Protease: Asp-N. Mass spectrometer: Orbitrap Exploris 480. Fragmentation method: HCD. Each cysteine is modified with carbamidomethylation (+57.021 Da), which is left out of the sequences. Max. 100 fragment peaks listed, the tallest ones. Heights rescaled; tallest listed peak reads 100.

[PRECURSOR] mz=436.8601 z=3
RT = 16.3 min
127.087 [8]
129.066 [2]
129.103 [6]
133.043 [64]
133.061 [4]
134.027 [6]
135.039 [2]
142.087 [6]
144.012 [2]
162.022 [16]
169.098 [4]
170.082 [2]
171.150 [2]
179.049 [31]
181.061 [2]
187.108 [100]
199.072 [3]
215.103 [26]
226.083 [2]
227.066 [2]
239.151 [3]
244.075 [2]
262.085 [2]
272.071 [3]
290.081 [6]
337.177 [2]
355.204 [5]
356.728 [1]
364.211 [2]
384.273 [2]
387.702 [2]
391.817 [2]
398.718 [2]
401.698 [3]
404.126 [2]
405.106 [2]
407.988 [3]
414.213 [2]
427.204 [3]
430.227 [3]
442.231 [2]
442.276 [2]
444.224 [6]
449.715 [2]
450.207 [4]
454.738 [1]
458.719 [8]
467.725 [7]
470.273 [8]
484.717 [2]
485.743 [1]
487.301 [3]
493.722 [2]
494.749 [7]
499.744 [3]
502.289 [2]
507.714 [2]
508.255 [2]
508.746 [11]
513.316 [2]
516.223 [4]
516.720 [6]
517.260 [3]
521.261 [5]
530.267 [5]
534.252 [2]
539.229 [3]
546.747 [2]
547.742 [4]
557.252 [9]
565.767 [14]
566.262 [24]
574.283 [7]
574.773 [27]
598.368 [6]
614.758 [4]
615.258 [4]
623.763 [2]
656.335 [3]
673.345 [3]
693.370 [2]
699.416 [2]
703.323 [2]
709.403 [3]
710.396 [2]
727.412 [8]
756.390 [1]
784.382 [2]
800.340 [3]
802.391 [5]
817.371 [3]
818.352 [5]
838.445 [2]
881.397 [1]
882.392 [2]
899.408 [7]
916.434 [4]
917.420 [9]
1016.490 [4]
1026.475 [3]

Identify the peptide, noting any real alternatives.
{"DVVRKECENC": 0.99}

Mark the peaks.
133.04: imm(C(cam))
179.05: y1
187.11: a2
215.10: b2
355.20: b6-H2O^2+
364.21: b6^2+
384.27: internal VRK
404.13: y3-H2O
405.11: y3-NH3
442.28: a4
444.22: b7^2+
470.27: b4
499.74: b8-H2O^2+
508.75: b8^2+
513.32: internal VRKE
539.23: y8-NH3^2+
547.74: y8^2+
557.25: b9-NH3^2+
565.77: b9^2+
598.37: b5
699.42: a6
709.40: b6-H2O
727.41: b6
1016.49: b8

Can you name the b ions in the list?
b2, b4, b5, b6, b7, b8 and b9.

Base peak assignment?
The peak at m/z 187.108 is the ion a2, which here means the first 2 residues (DV), charge 1+, minus CO.

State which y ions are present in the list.
y1 and y8.